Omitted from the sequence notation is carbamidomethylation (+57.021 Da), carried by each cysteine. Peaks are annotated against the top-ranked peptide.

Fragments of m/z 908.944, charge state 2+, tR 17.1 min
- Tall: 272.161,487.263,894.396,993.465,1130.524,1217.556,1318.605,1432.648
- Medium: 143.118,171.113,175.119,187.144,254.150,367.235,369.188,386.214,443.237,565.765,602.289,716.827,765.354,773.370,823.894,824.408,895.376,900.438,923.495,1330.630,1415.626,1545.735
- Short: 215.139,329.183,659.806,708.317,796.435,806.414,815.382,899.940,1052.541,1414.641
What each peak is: a2 143.118, b2 171.113, y1 175.119, IT-CO internal 187.144, IT internal 215.139, b3-H2O 254.150, b3 272.161, TIN internal 329.183, b4-H2O 367.235, y3-NH3 369.188, y3 386.214, y4 487.263, y9^2 565.765, y5 602.289, y11^2 659.806, y12-NH3^2 708.317, y12^2 716.827, y6 765.354, y13^2 773.370, b8-H2O 806.414, y14-NH3^2 815.382, y14^2 823.894, y7 894.396, parent-H2O^2 899.940, parent-NH3^2 900.438, b9 923.495, y8 993.465, b10 1052.541, y9 1130.524, y10 1217.556, y11 1318.605, b12 1330.630, b13-NH3 1414.641, y12-NH3 1415.626, y12 1432.648, y13 1545.735
Sequence: GITINTSHVEYDTPNR
Certainty: 0.99
Other contenders: none in contention
Elemental formula: C77H121N23O28
Calculated mass: 1815.8751 Da
Backbone bonds with an ion: 13 of 15
Measured neutral mass: 1815.873 Da

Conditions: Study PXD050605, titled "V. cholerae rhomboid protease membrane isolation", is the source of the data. organism=Vibrio cholerae O1 biovar El Tor str. N16961. Sample conditions: strain: N16961; material: membrane fraction; fraction: gel band 10. For digestion, trypsin was used. Instrument of acquisition: Orbitrap Fusion Lumos.